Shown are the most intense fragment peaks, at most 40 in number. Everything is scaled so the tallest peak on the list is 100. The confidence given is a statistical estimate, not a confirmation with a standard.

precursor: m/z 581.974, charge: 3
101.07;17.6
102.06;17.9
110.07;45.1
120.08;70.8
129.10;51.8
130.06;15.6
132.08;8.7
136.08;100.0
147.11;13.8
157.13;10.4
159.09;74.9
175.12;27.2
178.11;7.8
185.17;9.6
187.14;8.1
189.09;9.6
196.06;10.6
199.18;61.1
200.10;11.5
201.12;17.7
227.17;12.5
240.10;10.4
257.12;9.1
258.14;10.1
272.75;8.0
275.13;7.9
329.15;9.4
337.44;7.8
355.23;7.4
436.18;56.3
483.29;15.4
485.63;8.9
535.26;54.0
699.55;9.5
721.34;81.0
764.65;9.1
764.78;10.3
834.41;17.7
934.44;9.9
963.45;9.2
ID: LIQQVAQEIWVC(+57.02)EK - 99%
Formula: C78H126N20O23S | Calculated monoisotopic mass: 1742.9025 Da | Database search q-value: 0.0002 | Source protein: ATP-binding cassette sub-family F member 2 (Abcf2, Q99LE6) | Species: Mus musculus | Residues the ladder does not order: V5-Q7, C12-E13
Ion assignments:
* 721.34 = y5
* 159.09 = imm W
* 199.18 = a2
* 436.18 = y3
* 535.26 = y4
* 129.10 = y1-H2O
* 102.06 = imm E
* 834.41 = y6
* 101.07 = imm Q
* 483.29 = b4
* 147.11 = y1
* 227.17 = b2
* 200.10 = int. AQ
* 258.14 = y2-H2O
* 963.45 = y7
* 257.12 = int. QQ
* 355.23 = b3

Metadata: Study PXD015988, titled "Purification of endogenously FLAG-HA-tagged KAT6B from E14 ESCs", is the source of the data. The specimen is from Mus musculus. The sample: strain: E14 embryonic stem cells; material: nuclear extract; genotype: endogenous N-terminal FLAG-HA-tagged Kat6b; treatment: FLAG affinity purification, bait KAT6B; extract: anti-FLAG pull-down eluate, in-gel trypsin digest. Proteins were digested with trypsin. The instrument in this experiment was Orbitrap Fusion Lumos; ions were fragmented by HCD.